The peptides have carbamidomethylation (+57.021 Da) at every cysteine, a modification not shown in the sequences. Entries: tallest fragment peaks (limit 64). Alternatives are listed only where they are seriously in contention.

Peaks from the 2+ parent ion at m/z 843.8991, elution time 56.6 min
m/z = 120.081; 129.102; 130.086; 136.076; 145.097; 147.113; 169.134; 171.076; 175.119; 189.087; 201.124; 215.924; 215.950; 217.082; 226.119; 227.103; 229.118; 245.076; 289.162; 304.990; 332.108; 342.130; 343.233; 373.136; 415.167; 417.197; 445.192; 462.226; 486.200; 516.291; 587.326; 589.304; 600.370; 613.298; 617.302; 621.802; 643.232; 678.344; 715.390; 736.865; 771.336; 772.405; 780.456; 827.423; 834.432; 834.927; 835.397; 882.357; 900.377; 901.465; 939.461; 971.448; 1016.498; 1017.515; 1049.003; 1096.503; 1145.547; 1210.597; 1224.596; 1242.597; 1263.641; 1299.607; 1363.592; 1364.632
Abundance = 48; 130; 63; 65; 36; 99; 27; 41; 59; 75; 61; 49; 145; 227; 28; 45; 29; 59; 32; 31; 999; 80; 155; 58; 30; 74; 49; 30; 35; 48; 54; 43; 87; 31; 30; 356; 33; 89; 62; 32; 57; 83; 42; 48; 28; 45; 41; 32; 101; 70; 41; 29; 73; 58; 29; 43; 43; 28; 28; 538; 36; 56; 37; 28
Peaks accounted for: 147.113 = y1, 343.233 = y3, 600.370 = y5, 1016.498 = y8, 1145.547 = y9, 1242.597 = y10, 621.802 = y10^2+, 678.344 = y11^2+, 217.082 = b2, 332.108 = b3, 445.192 = b4, 129.102 = y1-18, 130.086 = y1-17, 1224.596 = y10-18, 189.087 = a2, 417.197 = a4, 201.124 = internal DL-28, 227.103 = internal PE, 229.118 = internal DL, 245.076 = internal ED, 342.130 = internal PED, 643.232 = internal PEDWD
ID: SEDLPEDWDKEPVK
Posterior probability: 0.99
Modifications: none | Molecular formula: C74H111N17O28 | Calculated monoisotopic mass: 1685.7784 Da | Precursor error: +3.1 ppm | Share of listed intensity explained: 63% | Bond coverage: 8 of 13 | Precursor neutral mass: 1685.784 Da | Termini: one end was not made by the enzyme | Order taken from the database: S1-E2, D7-D9, K10-E11, P12-V13

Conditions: The protease used was trypsin. Spectra were recorded on Q Exactive HF-X using HCD fragmentation.